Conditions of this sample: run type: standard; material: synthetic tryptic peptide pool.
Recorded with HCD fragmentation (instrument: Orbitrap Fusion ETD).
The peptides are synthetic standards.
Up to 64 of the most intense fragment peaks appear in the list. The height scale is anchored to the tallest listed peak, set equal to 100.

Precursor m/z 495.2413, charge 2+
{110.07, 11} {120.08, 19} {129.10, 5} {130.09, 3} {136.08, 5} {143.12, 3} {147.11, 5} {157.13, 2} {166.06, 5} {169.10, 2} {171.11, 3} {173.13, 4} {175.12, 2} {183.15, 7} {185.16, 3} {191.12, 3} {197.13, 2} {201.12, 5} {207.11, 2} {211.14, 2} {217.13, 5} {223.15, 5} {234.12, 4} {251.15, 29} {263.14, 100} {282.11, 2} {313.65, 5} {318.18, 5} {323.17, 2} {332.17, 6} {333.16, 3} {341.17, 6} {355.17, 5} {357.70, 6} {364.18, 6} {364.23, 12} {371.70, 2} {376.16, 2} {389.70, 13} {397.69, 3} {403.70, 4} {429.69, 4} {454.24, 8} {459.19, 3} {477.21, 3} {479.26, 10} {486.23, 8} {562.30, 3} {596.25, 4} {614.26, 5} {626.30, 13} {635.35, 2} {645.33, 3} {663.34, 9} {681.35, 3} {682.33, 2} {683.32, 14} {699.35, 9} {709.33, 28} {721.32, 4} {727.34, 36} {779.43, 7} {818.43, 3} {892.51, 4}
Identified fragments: 263.14 [y2 +PF], 364.18 [y3 +T], 251.15 [b2 +LH], 364.23 [b3 +I], 479.26 [b4 +D], 626.30 [b5 +M(ox)], 313.65 [b5²⁺], 727.34 [b6 +T], 721.32 [y6-H2O], 429.69 [y7-H2O²⁺], 562.30 [b5-CH4SO], 663.34 [b6-CH4SO], 709.33 [b6-H2O], 355.17 [b6-H2O²⁺], 403.70 [b7-H2O²⁺], 223.15 [a2], 699.35 [a6], 486.23 [precursor-H2O²⁺], 376.16 [internal-IDM(ox)], 110.07 [H immonium], 120.08 [F immonium]
Leading candidate: LHIDM(ox)TPF
ID confidence: 99%
Mods: oxidation on M5
Precursor error: -0.8 ppm
Intensity explained: 64%
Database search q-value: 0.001
Termini: one end was not made by the enzyme